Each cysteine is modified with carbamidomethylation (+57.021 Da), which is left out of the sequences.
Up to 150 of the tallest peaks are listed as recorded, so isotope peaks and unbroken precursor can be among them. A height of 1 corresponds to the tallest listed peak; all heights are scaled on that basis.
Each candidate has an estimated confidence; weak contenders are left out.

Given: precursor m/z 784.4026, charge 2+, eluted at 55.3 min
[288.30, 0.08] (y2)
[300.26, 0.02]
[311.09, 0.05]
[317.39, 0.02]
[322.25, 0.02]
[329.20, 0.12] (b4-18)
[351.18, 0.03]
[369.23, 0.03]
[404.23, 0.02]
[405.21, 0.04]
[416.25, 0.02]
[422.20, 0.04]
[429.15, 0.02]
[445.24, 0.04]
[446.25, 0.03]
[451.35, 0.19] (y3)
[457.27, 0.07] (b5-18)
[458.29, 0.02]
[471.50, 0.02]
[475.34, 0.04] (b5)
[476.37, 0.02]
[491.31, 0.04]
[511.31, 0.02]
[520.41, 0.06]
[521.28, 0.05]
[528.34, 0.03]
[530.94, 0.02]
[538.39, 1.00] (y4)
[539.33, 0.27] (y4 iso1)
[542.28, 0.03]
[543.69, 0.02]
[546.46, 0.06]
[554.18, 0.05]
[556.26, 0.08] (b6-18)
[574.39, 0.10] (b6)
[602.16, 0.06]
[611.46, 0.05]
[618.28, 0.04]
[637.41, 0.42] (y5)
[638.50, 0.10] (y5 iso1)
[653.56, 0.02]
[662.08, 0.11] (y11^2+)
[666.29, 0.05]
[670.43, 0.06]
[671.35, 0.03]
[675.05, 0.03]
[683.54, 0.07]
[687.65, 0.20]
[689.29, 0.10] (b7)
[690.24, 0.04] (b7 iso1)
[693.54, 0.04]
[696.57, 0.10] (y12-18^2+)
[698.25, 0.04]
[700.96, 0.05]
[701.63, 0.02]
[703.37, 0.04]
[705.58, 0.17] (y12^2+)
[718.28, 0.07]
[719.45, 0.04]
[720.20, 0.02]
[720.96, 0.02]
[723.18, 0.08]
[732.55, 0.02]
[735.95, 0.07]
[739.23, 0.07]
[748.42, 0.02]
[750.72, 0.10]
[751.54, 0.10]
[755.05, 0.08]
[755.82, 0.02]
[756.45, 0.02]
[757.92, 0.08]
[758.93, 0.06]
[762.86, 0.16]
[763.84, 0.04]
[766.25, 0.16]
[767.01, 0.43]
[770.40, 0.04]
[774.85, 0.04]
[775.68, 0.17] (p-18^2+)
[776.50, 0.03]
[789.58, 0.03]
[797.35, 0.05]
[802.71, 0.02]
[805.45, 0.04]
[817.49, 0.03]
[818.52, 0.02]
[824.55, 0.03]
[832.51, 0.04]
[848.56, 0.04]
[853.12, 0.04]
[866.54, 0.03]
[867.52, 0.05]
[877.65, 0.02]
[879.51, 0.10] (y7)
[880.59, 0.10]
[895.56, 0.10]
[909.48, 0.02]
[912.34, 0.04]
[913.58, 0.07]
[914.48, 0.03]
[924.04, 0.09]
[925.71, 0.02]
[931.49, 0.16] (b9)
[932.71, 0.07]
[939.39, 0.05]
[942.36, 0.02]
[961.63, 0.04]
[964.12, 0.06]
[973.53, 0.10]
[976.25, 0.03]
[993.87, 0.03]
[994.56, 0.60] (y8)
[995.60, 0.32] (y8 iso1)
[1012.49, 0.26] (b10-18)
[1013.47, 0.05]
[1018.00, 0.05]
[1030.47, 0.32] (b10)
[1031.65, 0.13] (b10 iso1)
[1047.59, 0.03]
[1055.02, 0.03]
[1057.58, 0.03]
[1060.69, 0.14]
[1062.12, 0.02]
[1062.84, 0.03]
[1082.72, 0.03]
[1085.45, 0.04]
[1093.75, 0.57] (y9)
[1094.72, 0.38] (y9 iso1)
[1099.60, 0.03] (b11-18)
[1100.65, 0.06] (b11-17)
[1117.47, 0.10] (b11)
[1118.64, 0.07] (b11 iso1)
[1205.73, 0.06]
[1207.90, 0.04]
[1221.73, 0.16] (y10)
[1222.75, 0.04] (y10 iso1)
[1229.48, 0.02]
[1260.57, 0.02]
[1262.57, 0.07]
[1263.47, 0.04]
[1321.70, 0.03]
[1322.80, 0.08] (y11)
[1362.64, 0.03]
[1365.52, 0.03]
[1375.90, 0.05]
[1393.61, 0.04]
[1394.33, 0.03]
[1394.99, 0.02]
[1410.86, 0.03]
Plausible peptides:
  SASTQVDELVSYLR [0.99]
Modified residues: none
Molecular formula: C67H110N18O25
Error: +1.1 ppm
Intensity explained: 53%
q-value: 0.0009
Protein: lysozyme (ACA1_384320, L8H880)
Residues: 93-106
Neutral mass: 1566.791 Da

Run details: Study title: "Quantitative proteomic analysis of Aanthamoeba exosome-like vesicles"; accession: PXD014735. Species of origin: Acanthamoeba castellanii. The study characterises extracellular vesicles released by the free-living amoeba Acanthamoeba castellanii and tests their effects on host cells. Vesicles purified from culture supernatant were profiled by label-free LC-MS/MS proteomics in a single run. The enzyme used for digestion was trypsin. Fragment spectra were generated by CID and measured on LTQ Orbitrap. Fragment tolerance: 0.5 m/z.